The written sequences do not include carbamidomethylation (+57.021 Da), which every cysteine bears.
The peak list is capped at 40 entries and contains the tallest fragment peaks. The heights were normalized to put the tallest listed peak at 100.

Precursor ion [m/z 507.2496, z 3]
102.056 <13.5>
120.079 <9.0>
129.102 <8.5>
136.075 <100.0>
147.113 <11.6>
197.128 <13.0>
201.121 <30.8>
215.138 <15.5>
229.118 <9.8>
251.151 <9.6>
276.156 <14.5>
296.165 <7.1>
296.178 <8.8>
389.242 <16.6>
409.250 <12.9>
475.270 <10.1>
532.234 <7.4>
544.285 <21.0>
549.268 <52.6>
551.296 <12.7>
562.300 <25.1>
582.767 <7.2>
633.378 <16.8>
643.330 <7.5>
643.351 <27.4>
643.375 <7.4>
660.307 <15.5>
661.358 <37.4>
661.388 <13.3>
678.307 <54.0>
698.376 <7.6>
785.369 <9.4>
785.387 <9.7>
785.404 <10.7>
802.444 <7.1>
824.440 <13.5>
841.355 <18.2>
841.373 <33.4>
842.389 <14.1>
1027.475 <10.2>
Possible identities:
* EILHSVYECIEK | 99%
Modified residues: only the fixed ones
Monoisotopic mass: 1518.7388 Da
Precursor mass error: -7.8 ppm
Share of listed intensity explained: 62%
Bond coverage: 8 of 11
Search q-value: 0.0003
Neutral mass: 1518.727 Da
Matched peaks: 102.056 = a1 | 129.102 = y1-H2O | 136.075 = Y immonium | 147.113 = y1 | 215.138 = a2 | 251.151 = internal LH | 276.156 = y2 | 389.242 = y3 | 475.270 = b4-H2O | 532.234 = y4-NH3 | 549.268 = y4 | 562.300 = b5-H2O | 582.767 = y9++ | 660.307 = y5-H2O | 661.358 = b6-H2O | 678.307 = y5 | 824.440 = b7-H2O | 841.373 = y6 | 1027.475 = y8

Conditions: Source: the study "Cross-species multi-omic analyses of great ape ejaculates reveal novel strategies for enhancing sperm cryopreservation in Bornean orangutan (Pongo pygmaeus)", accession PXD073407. The study covers Pan troglodytes and Pongo pygmaeus. Experimental condition: material: sperm cells. The protease here was trypsin. These spectra were measured on Orbitrap Fusion.